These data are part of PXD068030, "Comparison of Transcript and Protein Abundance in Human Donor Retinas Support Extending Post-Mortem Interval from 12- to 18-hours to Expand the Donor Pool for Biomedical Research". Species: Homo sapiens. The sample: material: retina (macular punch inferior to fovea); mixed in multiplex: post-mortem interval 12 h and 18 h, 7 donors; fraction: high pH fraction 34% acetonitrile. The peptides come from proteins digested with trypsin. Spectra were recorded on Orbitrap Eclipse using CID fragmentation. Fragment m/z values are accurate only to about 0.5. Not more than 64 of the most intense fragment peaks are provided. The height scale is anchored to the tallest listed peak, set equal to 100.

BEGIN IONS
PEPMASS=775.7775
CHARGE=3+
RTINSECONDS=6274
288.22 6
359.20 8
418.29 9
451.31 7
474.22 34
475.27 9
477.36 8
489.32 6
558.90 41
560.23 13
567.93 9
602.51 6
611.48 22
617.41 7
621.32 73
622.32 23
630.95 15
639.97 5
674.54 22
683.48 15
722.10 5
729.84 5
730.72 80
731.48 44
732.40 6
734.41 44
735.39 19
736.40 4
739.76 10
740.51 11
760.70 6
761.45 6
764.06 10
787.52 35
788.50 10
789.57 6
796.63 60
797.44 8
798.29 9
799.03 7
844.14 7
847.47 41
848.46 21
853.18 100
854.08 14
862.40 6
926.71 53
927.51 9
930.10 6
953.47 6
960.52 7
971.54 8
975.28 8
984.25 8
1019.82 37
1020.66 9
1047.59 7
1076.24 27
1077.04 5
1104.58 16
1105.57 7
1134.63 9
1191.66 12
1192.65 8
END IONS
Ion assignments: 288.22 y(2)+, 359.20 y(3)+, 474.22 y(4)+, 621.32 y(5)+, 734.41 y(6)+, 847.47 y(7)+, 960.52 y(8)+, 1047.59 y(9)+, 1104.58 y(10)+, 1191.66 y(11)+, 798.29 y(15)++, 418.29 b(1)+, 489.32 b(2)+, 560.23 b(3)+, 617.41 b(4)+, 787.52 b(6)+, 971.54 b(8)+, 1134.63 b(9)+, 567.93 b(9)++, 611.48 b(10)++, 639.97 b(11)++, 683.48 b(12)++, 739.76 b(13)++, 796.63 b(14)++, 853.18 b(15)++, 926.71 b(16)++, 984.25 b(17)++, 1019.82 b(18)++, 1076.24 b(19)++, 953.47 b(8)-H2O+, 602.51 b(10)-H2O++, 630.95 b(11)-H2O++, 674.54 b(12)-H2O++, 844.14 b(15)-H2O++, 475.27 y(4)+ isotope, 622.32 y(5)+ isotope, 735.39 y(6)+ isotope, 788.50 b(6)+ isotope, 848.46 y(7)+ isotope, 1105.57 y(10)+ isotope, 1192.65 y(11)+ isotope
Sequence: [+304.2071]-IAAGLGPSYSGSLLLFDALR - very high
Error: +1.8 ppm
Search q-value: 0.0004
Source protein: Adenylyltransferase and sulfurtransferase MOCS3 (MOCS3, O95396)
Position in protein: 263-282
Taxon: Homo sapiens
Observed mass: 2324.311 Da
Residues the ladder does not order: P7-S8